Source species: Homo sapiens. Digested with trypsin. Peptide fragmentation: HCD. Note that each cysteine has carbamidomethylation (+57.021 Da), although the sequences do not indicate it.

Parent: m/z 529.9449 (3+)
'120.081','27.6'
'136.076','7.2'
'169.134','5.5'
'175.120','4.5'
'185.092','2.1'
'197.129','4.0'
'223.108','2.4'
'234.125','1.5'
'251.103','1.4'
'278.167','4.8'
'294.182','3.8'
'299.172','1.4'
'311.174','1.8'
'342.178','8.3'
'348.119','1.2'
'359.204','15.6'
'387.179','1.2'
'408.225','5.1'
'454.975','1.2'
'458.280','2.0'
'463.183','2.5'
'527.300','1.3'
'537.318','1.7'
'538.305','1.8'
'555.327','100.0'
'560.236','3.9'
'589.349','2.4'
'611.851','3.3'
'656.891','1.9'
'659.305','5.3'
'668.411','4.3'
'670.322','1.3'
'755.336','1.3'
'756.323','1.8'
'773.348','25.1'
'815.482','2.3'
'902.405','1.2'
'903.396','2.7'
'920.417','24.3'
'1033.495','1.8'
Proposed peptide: YSDPPVNFLPVPSR, probability 99%
Error: +2.3 ppm; Protein's organism: Homo sapiens; Neutral mass: 1586.813 Da; Order taken from the database: Y1-S2, P10-V11, P12-S13
Ions assigned: 120.081: imm(F), 136.076: imm(Y), 169.134: int PV-28, 175.120: y1, 185.092: int PS, 197.129: int PV, 223.108: a2, 251.103: b2, 278.167: y5^2, 294.182: int PPV, 311.174: int PVN, 342.178: y3-17, 348.119: b3-18, 359.204: y3, 408.225: int PPVN, 463.183: b4, 537.318: y5-18, 538.305: y5-17, 555.327: y5, 560.236: b5, 611.851: y11^2, 659.305: b6, 668.411: y6, 755.336: b7-18, 756.323: b7-17, 773.348: b7, 815.482: y7, 902.405: b8-18, 903.396: b8-17, 920.417: b8, 1033.495: b9